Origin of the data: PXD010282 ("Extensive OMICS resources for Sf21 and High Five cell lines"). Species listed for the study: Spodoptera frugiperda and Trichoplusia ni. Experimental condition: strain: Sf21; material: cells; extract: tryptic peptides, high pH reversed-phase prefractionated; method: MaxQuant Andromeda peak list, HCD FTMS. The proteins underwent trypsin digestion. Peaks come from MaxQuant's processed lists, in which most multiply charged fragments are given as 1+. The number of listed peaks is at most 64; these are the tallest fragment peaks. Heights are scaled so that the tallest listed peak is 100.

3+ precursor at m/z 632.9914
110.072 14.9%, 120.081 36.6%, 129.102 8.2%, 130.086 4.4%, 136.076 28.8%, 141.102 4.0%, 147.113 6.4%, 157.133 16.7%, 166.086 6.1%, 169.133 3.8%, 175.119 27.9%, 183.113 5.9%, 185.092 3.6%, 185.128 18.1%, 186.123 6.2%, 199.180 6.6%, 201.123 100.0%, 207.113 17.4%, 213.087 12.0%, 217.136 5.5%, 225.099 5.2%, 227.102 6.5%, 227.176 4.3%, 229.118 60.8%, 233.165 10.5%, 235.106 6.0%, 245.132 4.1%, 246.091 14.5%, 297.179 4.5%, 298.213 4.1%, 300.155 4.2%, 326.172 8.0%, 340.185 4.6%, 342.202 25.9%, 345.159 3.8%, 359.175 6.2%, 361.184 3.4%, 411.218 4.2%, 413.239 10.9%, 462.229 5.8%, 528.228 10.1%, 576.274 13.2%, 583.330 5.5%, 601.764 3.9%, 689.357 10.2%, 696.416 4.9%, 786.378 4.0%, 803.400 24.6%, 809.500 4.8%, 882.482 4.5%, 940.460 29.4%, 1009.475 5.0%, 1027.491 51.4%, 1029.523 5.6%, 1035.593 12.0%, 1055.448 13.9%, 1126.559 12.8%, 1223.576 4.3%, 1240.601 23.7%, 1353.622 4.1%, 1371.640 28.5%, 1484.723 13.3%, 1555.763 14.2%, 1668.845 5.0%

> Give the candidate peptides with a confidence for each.
DLLAIMNVSHNINTADR
P(correct): 99%

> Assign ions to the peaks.
imm(H): 110.07
int(LA-CO): 157.13
y1: 175.12
int(LA): 185.13
int(LL-CO): 199.18
a2: 201.12
int(IM-CO): 217.14
int(SH): 225.10
int(LL): 227.18
b2: 229.12
int(IM): 245.13
int(MN): 246.09
int(LLA): 298.21
b3: 342.20
int(MNV): 345.16
int(IMN): 359.18
y3: 361.18
b4: 413.24
y4: 462.23
y5: 576.27
y6: 689.36
y7-NH3: 786.38
y7: 803.40
y8: 940.46
y9-H2O: 1009.48
y9: 1027.49
y10: 1126.56
y11-NH3: 1223.58
y11: 1240.60
y12-H2O: 1353.62
y12: 1371.64
y13: 1484.72
y14: 1555.76
y15: 1668.85

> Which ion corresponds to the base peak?
The identity of the m/z 201.123 peak is a2: the first 2 residues (DL), charge 1+, minus CO.